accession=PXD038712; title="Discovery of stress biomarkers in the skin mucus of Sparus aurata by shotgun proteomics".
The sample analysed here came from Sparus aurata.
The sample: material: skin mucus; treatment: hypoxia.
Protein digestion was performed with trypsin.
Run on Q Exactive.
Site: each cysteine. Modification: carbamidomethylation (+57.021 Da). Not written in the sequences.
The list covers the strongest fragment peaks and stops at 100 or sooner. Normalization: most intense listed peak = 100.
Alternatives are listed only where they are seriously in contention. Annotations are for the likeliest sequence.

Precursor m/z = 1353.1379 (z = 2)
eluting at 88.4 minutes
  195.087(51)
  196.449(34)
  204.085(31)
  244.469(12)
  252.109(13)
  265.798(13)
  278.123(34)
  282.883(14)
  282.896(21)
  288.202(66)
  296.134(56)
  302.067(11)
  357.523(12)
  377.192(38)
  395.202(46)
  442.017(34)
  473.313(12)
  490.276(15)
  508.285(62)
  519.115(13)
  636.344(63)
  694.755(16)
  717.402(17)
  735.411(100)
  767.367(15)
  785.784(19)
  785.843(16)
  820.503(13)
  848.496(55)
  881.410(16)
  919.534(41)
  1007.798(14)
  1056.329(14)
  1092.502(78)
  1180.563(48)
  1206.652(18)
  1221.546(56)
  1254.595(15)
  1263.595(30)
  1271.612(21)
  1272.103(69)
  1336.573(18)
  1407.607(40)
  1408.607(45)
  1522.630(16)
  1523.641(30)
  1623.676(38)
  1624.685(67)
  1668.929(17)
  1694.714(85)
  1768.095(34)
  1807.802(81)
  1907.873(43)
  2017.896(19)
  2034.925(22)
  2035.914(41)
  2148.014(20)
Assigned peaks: y6 (767.367), y13++ (785.843), b2 +GH (195.087), b3 +T (296.134), b4 +V (395.202), b5 +I (508.285), b6 +Q (636.344), b7 +V (735.411), b8 +L (848.496), b9 +A (919.534), b12 +TDA (1206.652), b3-H2O (278.123), b4-H2O (377.192), b5-H2O (490.276), b7-H2O (717.402), b19-H2O (2034.925), b19-NH3 (2035.914), a8 (820.503)
Candidates:
- GHTVIQVLATDADEPNNYNSDLRY (prob. 90%)
Modified residues: none
Chemical formula: C116H177N33O42
Cleavages seen: 11 of 23
Protein: Cadherin-1 (CDH1, A0A0E3DBY0)
Species: Sparus aurata
Cleavage: one end was not made by the enzyme